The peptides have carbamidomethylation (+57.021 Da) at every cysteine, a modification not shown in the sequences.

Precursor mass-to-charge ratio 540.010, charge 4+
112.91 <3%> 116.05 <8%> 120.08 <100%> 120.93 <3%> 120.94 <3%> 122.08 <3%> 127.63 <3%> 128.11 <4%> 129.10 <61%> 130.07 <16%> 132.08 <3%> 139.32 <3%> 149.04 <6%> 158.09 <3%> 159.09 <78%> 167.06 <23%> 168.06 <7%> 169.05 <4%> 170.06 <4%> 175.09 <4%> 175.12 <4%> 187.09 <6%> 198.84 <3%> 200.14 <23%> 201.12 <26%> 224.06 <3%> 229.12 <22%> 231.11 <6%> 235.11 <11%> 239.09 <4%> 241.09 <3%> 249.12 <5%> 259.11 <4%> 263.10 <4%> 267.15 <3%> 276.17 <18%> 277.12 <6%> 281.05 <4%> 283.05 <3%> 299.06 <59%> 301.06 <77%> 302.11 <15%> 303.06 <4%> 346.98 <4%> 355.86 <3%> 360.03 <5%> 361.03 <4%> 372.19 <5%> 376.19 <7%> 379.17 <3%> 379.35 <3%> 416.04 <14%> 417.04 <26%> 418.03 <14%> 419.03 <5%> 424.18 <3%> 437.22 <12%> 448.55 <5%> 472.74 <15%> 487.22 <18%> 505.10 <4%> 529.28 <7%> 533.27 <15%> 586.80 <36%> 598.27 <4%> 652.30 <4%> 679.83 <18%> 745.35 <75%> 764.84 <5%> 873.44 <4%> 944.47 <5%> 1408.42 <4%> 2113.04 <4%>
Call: EFLDFFWDIAKPDQETR, probability 99%
Modified residues: none
Formula: C101H141N23O30
Cleavages seen: 11 of 16
Protein: Myb-binding protein 1A (Mybbp1a, Q7TPV4)
Protein positions: 32-48
Organism: Mus musculus
Measured neutral mass: 2156.011 Da
Order not shown by the fragments: E1-F2, L3-F5, P12-D13, Q14-E15
Assignments:
ion	m/z
immonium F	120.08
y1-NH3	158.09
immonium W	159.09
y1	175.12
AK internal	200.14
LD-CO internal	201.12
LD internal	229.12
DF-CO internal	235.11
a2	249.12
b2-H2O	259.11
DF internal	263.10
y2	276.17
b2	277.12
WD internal	302.11
b3-H2O	372.19
FLD internal	376.19
y7^2	437.22
y8^2	472.74
b4-H2O	487.22
y9^2	529.28
y4	533.27
y10^2	586.80
b5	652.30
y11^2	679.83
y6	745.35
y7	873.44
y8	944.47

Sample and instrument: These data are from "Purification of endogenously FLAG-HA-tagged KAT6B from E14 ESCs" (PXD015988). Origin (species): Mus musculus. Conditions of this sample: strain: E14 embryonic stem cells; material: nuclear extract; genotype: endogenous N-terminal FLAG-HA-tagged Kat6b; treatment: FLAG affinity purification, bait KAT6B; extract: anti-FLAG pull-down eluate, in-gel trypsin digest. Cleavage enzyme: trypsin. How were the spectra acquired? On Orbitrap Fusion Lumos, using HCD.